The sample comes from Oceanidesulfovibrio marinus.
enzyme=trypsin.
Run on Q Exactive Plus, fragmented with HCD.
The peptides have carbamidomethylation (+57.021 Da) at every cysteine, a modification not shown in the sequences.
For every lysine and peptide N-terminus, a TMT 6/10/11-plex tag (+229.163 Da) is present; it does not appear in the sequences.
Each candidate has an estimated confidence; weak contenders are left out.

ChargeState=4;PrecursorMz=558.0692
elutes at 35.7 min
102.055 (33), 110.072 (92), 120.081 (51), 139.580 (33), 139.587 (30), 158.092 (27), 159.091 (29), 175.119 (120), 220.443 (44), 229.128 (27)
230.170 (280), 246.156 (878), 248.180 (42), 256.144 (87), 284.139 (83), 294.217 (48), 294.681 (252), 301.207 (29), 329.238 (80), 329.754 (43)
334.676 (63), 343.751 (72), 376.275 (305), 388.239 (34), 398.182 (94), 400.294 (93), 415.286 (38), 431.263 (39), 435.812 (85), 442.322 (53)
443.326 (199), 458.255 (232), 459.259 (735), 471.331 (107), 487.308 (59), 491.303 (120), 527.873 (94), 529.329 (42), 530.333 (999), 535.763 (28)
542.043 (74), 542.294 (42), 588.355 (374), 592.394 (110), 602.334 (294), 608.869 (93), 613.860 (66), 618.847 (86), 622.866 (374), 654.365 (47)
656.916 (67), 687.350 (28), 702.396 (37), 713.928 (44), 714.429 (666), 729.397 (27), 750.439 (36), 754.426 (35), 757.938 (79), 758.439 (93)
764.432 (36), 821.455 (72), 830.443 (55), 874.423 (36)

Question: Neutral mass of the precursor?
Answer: Evaluating 4 × (m/z − 1.00728) gives 2228.248 Da.

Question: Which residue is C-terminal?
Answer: Lysine, symbol K.

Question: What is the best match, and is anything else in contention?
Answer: {"ASVDLN(deam)GKPWNPDK": "very high"}

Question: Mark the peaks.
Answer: {"376.275": "y1", "491.303": "y2", "246.156": "y2++", "588.355": "y3", "294.681": "y3++", "702.396": "y4", "301.207": "b1", "388.239": "b2", "487.308": "b3", "602.334": "b4", "830.443": "b6", "622.866": "b8++", "764.432": "b10++", "821.455": "b11++", "613.860": "b8-H2O++", "398.182": "int PWN", "159.091": "Imm-W", "230.170": "intact tag"}

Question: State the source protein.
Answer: Formate dehydrogenase-N subunit alpha (fdnG, A0ABX6NIA5), residues 770 to 783.

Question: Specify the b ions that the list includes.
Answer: b1, b2, b3, b4, b6, b8, b10 and b11.

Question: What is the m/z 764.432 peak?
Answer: It is b10++ at m/z 764.432: the first 10 residues (ASVDLNGKPW), charge 2+.

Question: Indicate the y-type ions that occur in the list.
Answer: y1, y2, y3 and y4.